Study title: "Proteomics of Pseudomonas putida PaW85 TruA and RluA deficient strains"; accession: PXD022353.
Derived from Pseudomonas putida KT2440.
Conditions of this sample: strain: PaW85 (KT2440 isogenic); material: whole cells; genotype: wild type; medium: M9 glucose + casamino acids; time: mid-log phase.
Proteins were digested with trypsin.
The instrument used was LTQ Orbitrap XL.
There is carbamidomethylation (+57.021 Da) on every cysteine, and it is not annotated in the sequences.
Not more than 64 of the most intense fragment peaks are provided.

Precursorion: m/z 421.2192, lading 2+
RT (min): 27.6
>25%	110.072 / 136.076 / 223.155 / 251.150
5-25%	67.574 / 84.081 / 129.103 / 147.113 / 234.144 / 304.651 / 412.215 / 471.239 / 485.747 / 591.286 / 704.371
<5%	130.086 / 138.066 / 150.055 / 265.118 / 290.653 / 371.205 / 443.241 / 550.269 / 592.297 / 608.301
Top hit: HLGYHSK (confident, 99%)
Precursor error: -0.5 ppm; Share of listed intensity explained: 89%; Cleavages seen: 5 of 6; Source protein: Ribosomal RNA large subunit methyltransferase G (rlmG, Q88E20); Residues: 344-350; Organism: Pseudomonas putida; Precursor neutral mass: 840.424 Da; Order not fixed by the main ion series: G3-Y4
Peak assignments: 147.113 is y1; 234.144 is y2; 371.205 is y3; 591.286 is y5; 704.371 is y6; 251.150 is b2; 471.239 is b4; 608.301 is b5; 304.651 is b5++; 129.103 is y1-H2O; 130.086 is y1-NH3; 223.155 is a2; 443.241 is a4; 412.215 is prec-H2O++; 84.081 is imm(K-NH3); 110.072 is imm(H); 136.076 is imm(Y)